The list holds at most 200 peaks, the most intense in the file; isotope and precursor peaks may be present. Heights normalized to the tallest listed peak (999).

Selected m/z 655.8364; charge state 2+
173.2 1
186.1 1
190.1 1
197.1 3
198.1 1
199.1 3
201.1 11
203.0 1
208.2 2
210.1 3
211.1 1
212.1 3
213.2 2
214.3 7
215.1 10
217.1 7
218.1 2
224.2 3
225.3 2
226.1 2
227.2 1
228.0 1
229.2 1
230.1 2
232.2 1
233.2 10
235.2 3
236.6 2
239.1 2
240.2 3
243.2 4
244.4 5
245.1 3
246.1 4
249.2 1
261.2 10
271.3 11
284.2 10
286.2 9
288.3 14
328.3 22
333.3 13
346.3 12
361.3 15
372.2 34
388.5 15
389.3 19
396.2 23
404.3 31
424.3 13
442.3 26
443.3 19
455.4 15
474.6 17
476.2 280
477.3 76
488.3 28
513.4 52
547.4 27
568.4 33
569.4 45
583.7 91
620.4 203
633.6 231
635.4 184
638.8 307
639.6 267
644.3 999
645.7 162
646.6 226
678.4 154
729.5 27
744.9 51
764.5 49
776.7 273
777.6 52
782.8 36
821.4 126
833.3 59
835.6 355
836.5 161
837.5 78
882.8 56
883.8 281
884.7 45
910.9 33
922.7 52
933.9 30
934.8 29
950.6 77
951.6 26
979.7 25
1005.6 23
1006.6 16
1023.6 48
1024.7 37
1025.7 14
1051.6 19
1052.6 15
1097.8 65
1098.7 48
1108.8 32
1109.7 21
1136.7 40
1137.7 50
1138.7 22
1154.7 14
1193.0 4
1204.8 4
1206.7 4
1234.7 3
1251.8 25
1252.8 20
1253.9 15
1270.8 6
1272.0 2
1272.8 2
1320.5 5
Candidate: [Carbamidomethyl]-RFDAMPFTLR (65%)
Labelled peaks:
y5+: 633.6
y6+: 764.5
y7+: 835.6
y8+: 950.6
y9+: 1097.8
b3+: 476.2
b4+: 547.4
b5+: 678.4
b7+: 922.7
b8+: 1023.6
b9+: 1136.7
b8-H2O+: 1005.6
precursor-H2O++: 646.6
b3+ M+1: 477.3
y7+ M+1: 836.5
y8+ M+1: 951.6
b8+ M+1: 1024.7
y9+ M+1: 1098.7

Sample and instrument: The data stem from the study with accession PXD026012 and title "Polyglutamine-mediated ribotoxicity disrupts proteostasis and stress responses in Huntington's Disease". Species listed for the study: Homo sapiens and Mus musculus. Sample details: method: CID, ion trap MS/MS peak list (MaxQuant). Protease for the digest: trypsin. The fragment scans are low resolution (about ±0.5 m/z).